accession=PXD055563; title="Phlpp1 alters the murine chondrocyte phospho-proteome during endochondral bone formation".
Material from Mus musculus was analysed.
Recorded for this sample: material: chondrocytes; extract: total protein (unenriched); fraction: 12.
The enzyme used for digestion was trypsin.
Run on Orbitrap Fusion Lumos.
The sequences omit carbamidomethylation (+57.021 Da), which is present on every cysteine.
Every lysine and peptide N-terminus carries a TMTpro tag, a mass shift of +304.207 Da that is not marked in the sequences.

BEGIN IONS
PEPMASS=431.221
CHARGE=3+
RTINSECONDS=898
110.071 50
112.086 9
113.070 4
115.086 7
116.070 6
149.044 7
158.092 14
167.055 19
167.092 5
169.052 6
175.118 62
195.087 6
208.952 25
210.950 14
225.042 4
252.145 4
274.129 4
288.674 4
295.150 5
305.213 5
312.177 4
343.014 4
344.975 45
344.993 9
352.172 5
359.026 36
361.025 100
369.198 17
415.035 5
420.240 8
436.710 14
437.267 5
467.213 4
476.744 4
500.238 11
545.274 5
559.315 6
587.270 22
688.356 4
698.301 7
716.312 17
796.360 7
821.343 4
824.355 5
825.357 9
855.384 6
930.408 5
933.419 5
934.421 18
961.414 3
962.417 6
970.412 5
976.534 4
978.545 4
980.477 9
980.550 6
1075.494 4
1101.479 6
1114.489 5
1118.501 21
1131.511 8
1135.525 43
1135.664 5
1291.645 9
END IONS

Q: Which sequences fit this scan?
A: DRESMGHR, confident, 99%

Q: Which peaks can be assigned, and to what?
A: [(110.07, "imm(H)"), (112.09, "imm(R-NH3)"), (158.09, "y1-NH3+"), (175.12, "y1+"), (288.67, "b2++"), (295.15, "y2-NH3+"), (305.21, "cleaved tag"), (312.18, "y2+"), (352.17, "y3-NH3+"), (369.20, "y3+"), (420.24, "b1+"), (436.71, "y7++"), (500.24, "y4+"), (559.32, "b2-NH3+"), (587.27, "y5+"), (688.36, "b3-NH3+"), (698.30, "y6-H2O+"), (716.31, "y6+"), (855.38, "y7-NH3+"), (980.48, "b6+"), (1291.65, "parent+")]

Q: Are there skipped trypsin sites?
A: 1; cleavage was missed after R2.